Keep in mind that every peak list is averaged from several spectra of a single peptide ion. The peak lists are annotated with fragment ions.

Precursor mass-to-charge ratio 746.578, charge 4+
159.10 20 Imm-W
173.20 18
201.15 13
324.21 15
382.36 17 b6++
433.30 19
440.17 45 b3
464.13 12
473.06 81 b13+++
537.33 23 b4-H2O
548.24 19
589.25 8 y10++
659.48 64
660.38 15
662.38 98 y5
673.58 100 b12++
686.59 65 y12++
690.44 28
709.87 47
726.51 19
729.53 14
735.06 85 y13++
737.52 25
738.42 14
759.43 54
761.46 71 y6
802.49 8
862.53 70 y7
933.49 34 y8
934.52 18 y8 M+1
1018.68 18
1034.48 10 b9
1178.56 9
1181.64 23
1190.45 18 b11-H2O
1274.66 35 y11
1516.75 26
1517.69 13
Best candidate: [Acetyl]-MEHDAHAEASSHAVPPPEDATVDDWAR, probability 0.99
Modified residues: acetylation on the N-terminus | Formula: C126H183N37O46S | Share of listed intensity explained: 63% | Bond coverage: 13 of 26 | Order not fixed by the main ion series: M1-H3, D4-H6, A7-A9, S10-H12, E18-D19, D23-R27

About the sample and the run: Source organism: Zea mays. Fragmentation technique: HCD. Fragment m/z values are accurate only to about 0.5.